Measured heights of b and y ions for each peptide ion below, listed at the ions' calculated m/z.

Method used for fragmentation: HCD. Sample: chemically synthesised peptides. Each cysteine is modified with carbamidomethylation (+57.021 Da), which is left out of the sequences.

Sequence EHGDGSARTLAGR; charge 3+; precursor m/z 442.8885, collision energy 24
267.1088	150	b(2)
324.1302	10	b(3)
416.2616	10	y(4)
444.7541	190	y(9)++
502.2676	80	y(10)++
517.3093	20	y(5)
530.7783	999	y(11)++
599.3078	10	y(12)++

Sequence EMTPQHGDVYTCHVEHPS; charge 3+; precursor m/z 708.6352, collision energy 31
203.1026	999	y(2)
261.0904	210	b(2)
340.1616	100	y(3)
353.1694	70	y(6)++
362.1380	50	b(3)
433.1847	60	y(7)++
469.2041	60	y(4)
483.7085	60	y(8)++
498.2162	20	b(9)++
565.2402	30	y(9)++
568.2725	90	y(5)
614.7744	50	y(10)++
672.2879	20	y(11)++
700.7986	80	y(12)++
705.3315	110	y(6)
724.3083	40	b(6)
769.3281	230	y(13)++
778.8165	30	b(13)++
781.3298	130	b(7)
828.3507	20	b(14)++
833.3574	30	y(14)++
865.3621	70	y(7)
881.8837	250	y(15)++
892.8720	80	b(15)++
896.3567	40	b(8)
932.4076	80	y(16)++
961.4014	50	b(16)++
966.4098	80	y(8)
995.4251	50	b(9)
1129.4731	40	y(9)
1158.4884	20	b(10)
1228.5415	10	y(10)
1259.5361	10	b(11)
1400.5900	30	y(12)
1419.5668	20	b(12)

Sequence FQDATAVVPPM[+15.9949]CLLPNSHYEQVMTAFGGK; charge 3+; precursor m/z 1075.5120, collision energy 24
261.1557	25	y(3)
276.1343	150	b(2)
391.1612	125	b(3)
408.2242	25	y(4)
462.1983	75	b(4)
563.2460	75	b(5)
634.2831	100	b(6)
733.3515	175	b(7)
832.4199	200	b(8)
1067.5190	50	y(10)
1148.5316	25	y(20)++
1197.0580	999	y(21)++
1246.5922	225	y(22)++
1296.1263	100	y(23)++
1331.6449	50	y(24)++
1382.1688	50	y(25)++
1475.2008	25	y(27)++

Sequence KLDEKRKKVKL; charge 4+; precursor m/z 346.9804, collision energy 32
132.1019	242	y(1)
260.1969	221	y(2)
300.5553	74	y(7)+++
343.5695	168	y(8)+++
357.2133	168	b(3)
359.2653	42	y(3)
375.9083	63	b(9)+++
381.9118	74	y(9)+++
386.2818	95	y(6)++
419.6065	231	y(10)+++
450.3293	158	y(7)++
487.3603	42	y(4)
514.8506	242	y(8)++
563.3588	305	b(9)++
572.3641	999	y(9)++
770.4519	32	b(6)
898.5469	74	b(7)

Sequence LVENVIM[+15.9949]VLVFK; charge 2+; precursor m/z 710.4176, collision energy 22
147.1128	80	y(1)
213.1598	559	b(2)
294.1812	420	y(2)
342.2024	200	b(3)
393.2496	430	y(3)
433.2644	20	y(7)++
456.2453	150	b(4)
506.3337	160	y(4)
539.8201	10	y(9)++
555.3137	410	b(5)
604.3414	509	y(10)++
605.4021	100	y(5)
653.8756	90	y(11)++
668.3978	80	b(6)
752.4375	310	y(6)
815.4332	50	b(7)
865.5215	999	y(7)
914.5016	140	b(8)
964.5900	180	y(8)
1027.5856	230	b(9)
1078.6329	440	y(9)
1126.6541	200	b(10)
1207.6755	779	y(10)
1273.7224	60	b(11)
1306.7439	30	y(11)